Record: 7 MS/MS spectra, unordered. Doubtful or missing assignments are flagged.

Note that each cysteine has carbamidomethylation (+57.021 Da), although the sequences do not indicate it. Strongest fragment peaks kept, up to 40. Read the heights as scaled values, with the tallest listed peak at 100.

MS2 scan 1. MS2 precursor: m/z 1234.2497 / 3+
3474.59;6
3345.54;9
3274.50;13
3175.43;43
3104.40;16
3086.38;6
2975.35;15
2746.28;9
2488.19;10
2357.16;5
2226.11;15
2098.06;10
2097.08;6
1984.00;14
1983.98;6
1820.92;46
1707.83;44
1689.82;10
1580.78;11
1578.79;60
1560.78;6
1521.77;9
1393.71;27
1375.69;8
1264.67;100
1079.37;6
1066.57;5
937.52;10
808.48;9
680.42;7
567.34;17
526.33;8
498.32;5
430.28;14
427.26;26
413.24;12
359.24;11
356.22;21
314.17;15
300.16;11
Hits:
  LLEAVAENDEEMMELYLEGQEPTEEQLHAAIR (prob. 0.99)
Assigned peaks:
y(3) +AIR 359.24
y(4) +A 430.28
y(5) +H 567.34
y(6) +L 680.42
y(7) +Q 808.48
y(8) +E 937.52
y(9) +E 1066.57
y(11) +PT 1264.67
y(12) +E 1393.71
y(13) +Q 1521.77
y(14) +G 1578.79
y(15) +E 1707.83
y(16) +L 1820.92
y(17) +Y 1983.98
y(18) +L 2097.08
y(19) +E 2226.11
y(20) +M 2357.16
y(21) +M 2488.19
y(23) +EE 2746.28
y(25) +ND 2975.35
y(26) +E 3104.40
y(27) +A 3175.43
y(28) +V 3274.50
y(29) +A 3345.54
y(30) +E 3474.59
b(3) +LLE 356.22
b(4) +A 427.26
b(5) +V 526.33
y(12)-H2O 1375.69
y(14)-H2O 1560.78
y(15)-H2O 1689.82
y(26)-H2O 3086.38
internal EAV 300.16
internal LEA 314.17
internal LEAV 413.24

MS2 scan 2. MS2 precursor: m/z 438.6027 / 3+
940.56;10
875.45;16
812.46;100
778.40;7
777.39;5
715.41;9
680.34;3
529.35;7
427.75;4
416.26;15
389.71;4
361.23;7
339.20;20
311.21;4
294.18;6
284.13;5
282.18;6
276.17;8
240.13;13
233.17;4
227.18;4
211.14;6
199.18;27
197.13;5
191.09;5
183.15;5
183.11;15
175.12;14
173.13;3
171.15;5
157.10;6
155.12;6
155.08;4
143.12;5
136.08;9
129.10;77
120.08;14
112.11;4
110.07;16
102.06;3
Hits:
  LLFKPGELGLAR (prob. 0.99)
Assigned peaks:
y(1) +R 175.12
y(4) +GLA 416.26
y(5) +L 529.35
y(7) +GE 715.41
y(8) +P 812.46
y(9) +K 940.56
b(2) +LL 227.18
a(2) 199.18
internal PG 155.08
internal FK 276.17
internal PGE 284.13
imm(E) 102.06
imm(F) 120.08

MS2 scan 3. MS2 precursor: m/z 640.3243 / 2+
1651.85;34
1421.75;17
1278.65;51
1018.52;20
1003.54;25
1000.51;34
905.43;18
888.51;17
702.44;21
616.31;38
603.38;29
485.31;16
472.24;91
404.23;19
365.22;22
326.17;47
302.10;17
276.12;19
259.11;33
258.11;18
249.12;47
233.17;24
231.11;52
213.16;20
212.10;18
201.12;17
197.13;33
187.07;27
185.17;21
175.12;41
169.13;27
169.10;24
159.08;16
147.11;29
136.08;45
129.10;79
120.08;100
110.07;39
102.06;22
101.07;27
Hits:
  EFDGEVTELLK (prob. 0.99)
Assigned peaks:
y(1) +K 147.11
y(5) 603.38
y(6) +V 702.44
y(8) +GE 888.51
y(9) +D 1003.54
y(1)-H2O 129.10
b(2)-H2O 259.11
a(1) 102.06
a(2) 249.12
internal DGE 302.10
imm(F) 120.08

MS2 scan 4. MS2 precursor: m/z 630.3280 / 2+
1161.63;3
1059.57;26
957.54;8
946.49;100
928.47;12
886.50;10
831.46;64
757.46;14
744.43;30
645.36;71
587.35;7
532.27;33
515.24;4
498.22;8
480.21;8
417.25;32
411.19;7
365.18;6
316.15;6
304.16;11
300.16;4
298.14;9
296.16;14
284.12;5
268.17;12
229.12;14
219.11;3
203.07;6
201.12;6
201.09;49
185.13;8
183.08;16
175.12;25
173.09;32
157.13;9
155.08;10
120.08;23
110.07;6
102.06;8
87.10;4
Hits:
  EAIDSVLDLER (prob. 0.99)
Assigned peaks:
y(1) +R 175.12
y(2) +E 304.16
y(3) +L 417.25
y(4) +D 532.27
y(5) +L 645.36
y(6) +V 744.43
y(7) +S 831.46
y(8) +D 946.49
y(9) +I 1059.57
b(2) +EA 201.09
y(4)-NH3 515.24
y(8)-H2O 928.47
b(2)-H2O 183.08
b(3)-H2O 296.16
b(4)-H2O 411.19
b(5)-H2O 498.22
a(1) 102.06
a(2) 173.09
internal AI-CO 157.13
internal AI 185.13
internal ID-CO 201.12
internal DS 203.07
internal ID 229.12
internal IDS-H2O 298.14
internal AID 300.16
internal IDS 316.15

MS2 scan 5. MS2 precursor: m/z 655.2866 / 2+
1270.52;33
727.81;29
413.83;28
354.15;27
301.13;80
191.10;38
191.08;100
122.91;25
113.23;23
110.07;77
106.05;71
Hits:
  HYAAGSGSESSEK (prob. 0.60)
  none of these (prob. 0.40)
Assigned peaks:
b(2) +HY 301.13
b(3)-H2O 354.15
imm(H) 110.07

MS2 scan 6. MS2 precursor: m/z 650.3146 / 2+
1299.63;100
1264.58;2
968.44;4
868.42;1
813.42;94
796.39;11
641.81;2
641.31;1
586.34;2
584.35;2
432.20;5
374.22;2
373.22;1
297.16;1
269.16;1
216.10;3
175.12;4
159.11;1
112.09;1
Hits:
  GASVGDPQRPCR (prob. 0.90)
Assigned peaks:
y(1) +R 175.12
y(3) +PC 432.20
y(6) +PQR 813.42
b(3) +GAS 216.10
y(6)-NH3 796.39
y(8)-NH3 968.44
b(4)-H2O 297.16
precursor-H2O(2+) 641.31
precursor-NH3(2+) 641.81
precursor 1299.63
imm(R-NH3) 112.09

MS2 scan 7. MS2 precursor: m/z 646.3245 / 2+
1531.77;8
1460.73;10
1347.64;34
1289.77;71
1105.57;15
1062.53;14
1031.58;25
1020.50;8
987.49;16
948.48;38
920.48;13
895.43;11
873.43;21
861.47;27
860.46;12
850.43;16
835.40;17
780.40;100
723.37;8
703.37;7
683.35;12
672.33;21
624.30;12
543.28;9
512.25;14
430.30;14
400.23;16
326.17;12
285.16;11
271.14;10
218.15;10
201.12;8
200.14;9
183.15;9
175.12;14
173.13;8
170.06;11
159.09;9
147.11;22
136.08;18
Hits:
  WPLDPPADAPGR (prob. 0.99)
Assigned peaks:
y(1) +R 175.12
y(4) +APG 400.23
y(7) +PAD 683.35
y(8) +P 780.40
y(9) +D 895.43
y(11) +PL 1105.57
b(4) 512.25
internal PLD 326.17
imm(W) 159.09

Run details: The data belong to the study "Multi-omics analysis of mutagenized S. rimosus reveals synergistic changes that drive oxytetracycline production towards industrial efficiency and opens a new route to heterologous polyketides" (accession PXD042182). Organism(s): Streptomyces rimosus subsp. rimosus. enzyme=trypsin. Instrument | Q Exactive HF. Fragment m/z values are singly charged equivalents where a charge could be assigned, and as recorded otherwise.